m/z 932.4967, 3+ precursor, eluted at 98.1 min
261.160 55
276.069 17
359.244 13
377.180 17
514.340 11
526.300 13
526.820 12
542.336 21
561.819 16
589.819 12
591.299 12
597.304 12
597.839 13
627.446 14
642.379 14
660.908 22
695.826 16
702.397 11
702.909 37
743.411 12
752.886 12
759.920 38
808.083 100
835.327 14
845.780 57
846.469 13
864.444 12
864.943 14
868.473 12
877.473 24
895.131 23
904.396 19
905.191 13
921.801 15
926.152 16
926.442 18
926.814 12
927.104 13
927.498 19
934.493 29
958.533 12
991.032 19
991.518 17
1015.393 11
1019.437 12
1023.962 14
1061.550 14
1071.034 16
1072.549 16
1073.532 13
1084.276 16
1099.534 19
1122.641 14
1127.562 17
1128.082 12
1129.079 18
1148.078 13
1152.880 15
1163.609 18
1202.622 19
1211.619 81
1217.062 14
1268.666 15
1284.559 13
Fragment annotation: 808.083 y22+++, 1211.619 y22++, 845.780 y23+++, 261.160 b2+, 759.920 y14++, 542.336 b5+, 1202.622 y22-H2O++, 991.032 y18++, 1127.562 y20++, 561.819 y10++, 1071.034 y19++, 1122.641 y10+, 926.814 p-NH3+++, 514.340 a5+, 702.397 y13++
Peptide matches:
* LFLPALC[Carbamidomethyl]DIFSDPLAPTHVLEVTAR (confidence 0.90)
Chemical formula: C129H203N31O36S; Calculated mass: 2794.4728 Da; Backbone bonds with an ion: 8 of 24; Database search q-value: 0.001; Neutral mass: 2794.468 Da; Residues the ladder does not order: L1-F2, P4-A5, D8-S11, P13-A15, P16-R25

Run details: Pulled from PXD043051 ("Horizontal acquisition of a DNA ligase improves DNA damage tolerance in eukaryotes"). Sample origin: Adineta vaga. Sample details: material: whole animal soluble protein extract. Proteins were cut into peptides with trypsin. Spectra from timsTOF Pro.